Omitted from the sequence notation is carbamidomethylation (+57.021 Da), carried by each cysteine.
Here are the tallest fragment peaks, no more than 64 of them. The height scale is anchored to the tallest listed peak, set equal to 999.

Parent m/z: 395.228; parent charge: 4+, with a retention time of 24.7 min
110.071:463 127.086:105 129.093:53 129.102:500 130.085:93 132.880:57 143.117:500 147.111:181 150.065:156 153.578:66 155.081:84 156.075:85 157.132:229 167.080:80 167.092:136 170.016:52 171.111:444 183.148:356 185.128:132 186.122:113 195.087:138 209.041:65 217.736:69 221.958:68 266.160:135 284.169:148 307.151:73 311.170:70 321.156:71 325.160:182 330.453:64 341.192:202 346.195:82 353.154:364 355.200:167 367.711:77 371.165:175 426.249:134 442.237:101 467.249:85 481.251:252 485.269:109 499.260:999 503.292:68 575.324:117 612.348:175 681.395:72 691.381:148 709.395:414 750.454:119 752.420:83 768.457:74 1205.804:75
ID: VALKGPTTTPIGTGHK
Match confidence: 0.99
Next best: none found
Mods: none
Molecular formula: C70H120N20O21
Share of listed intensity explained: 73%
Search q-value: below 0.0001
Identified fragments: 110.071 [imm. H] | 127.086 [internal GP-CO] | 129.102 [y1-H2O] | 130.085 [y1-NH3] | 143.117 [a2] | 147.111 [y1] | 155.081 [internal GP] | 157.132 [internal AL-CO] | 167.092 [y5^3] | 171.111 [b2] | 185.128 [internal AL] | 186.122 [internal KG] | 195.087 [internal GH] | 266.160 [y2-H2O] | 284.169 [y2] | 341.192 [y3] | 346.195 [y7-H2O^2] | 353.154 [internal GTGH] | 355.200 [y7^2] | 426.249 [b9-H2O^2] | 442.237 [y4] | 481.251 [y5-H2O] | 499.260 [y5] | 612.348 [y6] | 691.381 [y7-H2O] | 709.395 [y7] | 750.454 [b8-H2O] | 768.457 [b8]

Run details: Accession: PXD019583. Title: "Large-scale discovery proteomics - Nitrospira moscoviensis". Derived from Nitrospira moscoviensis. Experimental condition: run type: fraction series; strain: M-1; genome: NZ_CP011801.1; material: cells; medium: NOB mineral salts medium with nitrite; setting: membrane bioreactor, steady state; extract: soluble protein fraction, high pH reversed-phase fractionated; fraction: high pH fraction 6. The protein sample was treated with trypsin for digestion. Acquisition was done on Q Exactive.